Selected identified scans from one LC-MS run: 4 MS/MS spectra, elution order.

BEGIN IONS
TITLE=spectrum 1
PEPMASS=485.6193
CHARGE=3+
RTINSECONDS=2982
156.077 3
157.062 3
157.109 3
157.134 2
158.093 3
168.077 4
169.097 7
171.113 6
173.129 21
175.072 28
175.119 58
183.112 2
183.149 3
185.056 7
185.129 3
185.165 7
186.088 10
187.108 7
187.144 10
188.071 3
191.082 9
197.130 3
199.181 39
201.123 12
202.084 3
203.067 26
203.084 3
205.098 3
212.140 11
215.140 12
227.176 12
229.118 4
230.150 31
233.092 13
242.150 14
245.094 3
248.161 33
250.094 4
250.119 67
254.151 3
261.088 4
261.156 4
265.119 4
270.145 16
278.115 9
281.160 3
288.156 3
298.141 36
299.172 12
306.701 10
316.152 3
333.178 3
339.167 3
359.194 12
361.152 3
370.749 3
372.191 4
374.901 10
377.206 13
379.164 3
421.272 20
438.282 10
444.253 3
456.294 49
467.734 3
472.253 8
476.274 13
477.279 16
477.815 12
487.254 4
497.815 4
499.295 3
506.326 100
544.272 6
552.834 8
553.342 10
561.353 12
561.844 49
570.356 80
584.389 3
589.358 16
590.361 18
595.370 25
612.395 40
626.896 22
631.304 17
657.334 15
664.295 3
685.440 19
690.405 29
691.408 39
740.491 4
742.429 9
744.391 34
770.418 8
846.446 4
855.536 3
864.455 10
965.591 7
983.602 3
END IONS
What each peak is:
157.109,y1-H2O
158.093,y1-NH3
175.072,a2
175.119,y1
185.056,b2-H2O
203.067,b2
288.156,a3
298.141,b3-H2O
299.172,internal IQG
306.701,y5^2
316.152,b3
370.749,y6^2
421.272,y7^2
438.282,internal PAIR
477.815,y8^2
497.815,y9-NH3^2
506.326,y9^2
561.353,y10-H2O^2
561.844,y10-NH3^2
570.356,y10^2
595.370,y5-NH3
612.395,y5
626.896,y11^2
740.491,y6
Best candidate: DSIQGITKPAIRR - 99%
Chemical formula: C62H111N21O19
Monoisotopic mass: 1453.8365 Da

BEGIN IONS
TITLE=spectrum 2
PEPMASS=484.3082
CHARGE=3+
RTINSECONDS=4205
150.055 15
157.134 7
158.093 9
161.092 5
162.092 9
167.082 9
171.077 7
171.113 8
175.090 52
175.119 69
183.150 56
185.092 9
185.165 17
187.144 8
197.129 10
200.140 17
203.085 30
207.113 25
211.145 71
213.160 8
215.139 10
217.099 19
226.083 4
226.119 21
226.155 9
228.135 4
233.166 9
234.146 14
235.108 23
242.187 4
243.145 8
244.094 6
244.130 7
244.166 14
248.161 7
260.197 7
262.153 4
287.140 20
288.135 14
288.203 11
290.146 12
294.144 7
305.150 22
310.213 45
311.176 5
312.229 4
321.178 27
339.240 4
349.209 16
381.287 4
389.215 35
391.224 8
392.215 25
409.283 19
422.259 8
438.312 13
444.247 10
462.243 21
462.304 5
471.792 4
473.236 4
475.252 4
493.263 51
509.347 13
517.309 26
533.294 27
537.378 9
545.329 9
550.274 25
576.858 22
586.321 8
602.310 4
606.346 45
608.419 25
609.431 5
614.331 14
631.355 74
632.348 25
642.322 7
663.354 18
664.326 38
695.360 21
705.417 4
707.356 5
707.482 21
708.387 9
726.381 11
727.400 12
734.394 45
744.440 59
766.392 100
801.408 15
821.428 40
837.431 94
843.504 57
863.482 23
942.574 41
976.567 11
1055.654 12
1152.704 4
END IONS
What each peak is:
158.093,y1-NH3
171.113,b2
175.119,y1
290.146,y2
310.213,internal PLV
312.229,internal LVV
339.240,internal IKP
389.215,y3
409.283,internal PLVV
422.259,y7^2
438.312,internal KPLV
471.792,y8^2
509.347,b5
517.309,y4
576.858,y10^2
608.419,b6
614.331,y5-NH3
631.355,y5
707.482,b7
744.440,y6
843.504,y7
942.574,y8
1055.654,y9
1152.704,y10
Best candidate: GIKPLVVINKVDR - 99%
Chemical formula: C66H119N19O17
Monoisotopic mass: 1449.9031 Da

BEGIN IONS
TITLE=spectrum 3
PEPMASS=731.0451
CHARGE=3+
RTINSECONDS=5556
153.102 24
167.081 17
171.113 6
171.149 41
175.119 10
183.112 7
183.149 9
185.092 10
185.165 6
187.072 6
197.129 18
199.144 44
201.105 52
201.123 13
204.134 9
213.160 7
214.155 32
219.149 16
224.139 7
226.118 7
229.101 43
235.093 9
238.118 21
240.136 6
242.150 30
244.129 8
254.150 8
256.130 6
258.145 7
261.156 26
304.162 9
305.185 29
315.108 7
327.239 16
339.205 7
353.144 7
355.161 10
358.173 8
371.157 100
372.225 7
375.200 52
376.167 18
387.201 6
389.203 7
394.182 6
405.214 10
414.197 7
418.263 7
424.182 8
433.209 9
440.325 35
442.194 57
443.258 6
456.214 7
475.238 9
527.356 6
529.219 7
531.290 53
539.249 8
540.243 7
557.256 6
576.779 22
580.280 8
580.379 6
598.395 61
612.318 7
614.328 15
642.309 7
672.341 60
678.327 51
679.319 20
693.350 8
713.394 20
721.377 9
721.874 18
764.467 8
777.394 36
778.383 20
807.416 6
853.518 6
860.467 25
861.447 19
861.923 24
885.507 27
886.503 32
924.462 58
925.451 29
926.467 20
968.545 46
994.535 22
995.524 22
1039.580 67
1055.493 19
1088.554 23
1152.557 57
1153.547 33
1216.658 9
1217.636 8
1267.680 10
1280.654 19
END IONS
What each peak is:
238.118,internal SAP-H2O
244.129,y2-NH3
256.130,internal SAP
261.156,y2
327.239,b3
355.161,internal ADAP
358.173,y3-NH3
371.157,internal PSAD
375.200,y3
376.167,internal PMF
389.203,y7^2
394.182,internal FVM[+15.9949]
440.325,b4
442.194,internal PSADA
475.238,internal PMFV
527.356,b5
531.290,y5
539.249,internal PSADAP
576.779,y10^2
580.379,b6-H2O
598.395,b6
614.328,y6-CH4SO
678.327,y6
713.394,y7-CH4SO
764.467,b8-H2O
777.394,y7
853.518,b9
860.467,y8-CH4SO
924.462,y8
968.545,b10
1039.580,b11
1055.493,y9
1088.554,y10-CH4SO
1152.557,y10
1267.680,b13
Best candidate: KVVISAPSADAPMFVM[+15.9949]GVNNK - 99%
Chemical formula: C96H159N25O29S2
Monoisotopic mass: 2190.1177 Da

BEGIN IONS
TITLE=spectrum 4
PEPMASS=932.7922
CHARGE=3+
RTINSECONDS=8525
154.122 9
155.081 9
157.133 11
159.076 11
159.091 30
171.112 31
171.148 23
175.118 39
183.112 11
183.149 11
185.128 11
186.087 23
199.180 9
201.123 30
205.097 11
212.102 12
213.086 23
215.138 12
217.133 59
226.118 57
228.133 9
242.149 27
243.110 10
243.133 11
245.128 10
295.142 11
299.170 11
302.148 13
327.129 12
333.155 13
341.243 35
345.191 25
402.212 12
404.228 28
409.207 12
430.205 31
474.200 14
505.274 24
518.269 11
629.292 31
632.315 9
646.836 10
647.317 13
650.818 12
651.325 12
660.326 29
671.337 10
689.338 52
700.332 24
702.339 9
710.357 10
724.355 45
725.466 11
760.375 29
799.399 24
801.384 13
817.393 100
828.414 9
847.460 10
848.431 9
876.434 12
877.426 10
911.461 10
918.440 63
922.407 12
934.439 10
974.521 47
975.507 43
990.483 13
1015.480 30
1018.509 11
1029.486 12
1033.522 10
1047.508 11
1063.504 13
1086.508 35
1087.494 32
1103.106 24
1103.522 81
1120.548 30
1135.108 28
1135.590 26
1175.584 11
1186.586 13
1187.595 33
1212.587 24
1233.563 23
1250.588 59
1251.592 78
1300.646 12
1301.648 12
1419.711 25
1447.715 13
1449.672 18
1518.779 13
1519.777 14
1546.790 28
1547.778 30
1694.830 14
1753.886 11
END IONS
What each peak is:
159.091,W immonium
186.087,internal GAG
201.123,y2-NH3
226.118,b3
243.110,internal AGN
299.170,internal GQL
302.148,internal GPF
327.129,internal PDN
333.155,internal FGQ
402.212,a5
404.228,y3
409.207,y8^2
430.205,b5
518.269,y4
632.315,y5
650.818,b12^2
651.325,b12^2 isotope
689.338,y6
724.355,b13^2
760.375,y7
801.384,b8-NH3
817.393,y8
974.521,b9
990.483,b18^2
1063.504,y19^2
1175.584,y21-NH3^2
1186.586,b11
1212.587,y22^2
1300.646,b12
1301.648,b12 isotope
1419.711,a13
1447.715,b13
Best candidate: AGPFGQLFRPDNFIFGQSGAGNNWAK - 99%
Chemical formula: C129H182N36O35
Monoisotopic mass: 2795.3568 Da

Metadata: Digestion protease: trypsin. The data come from Q Exactive.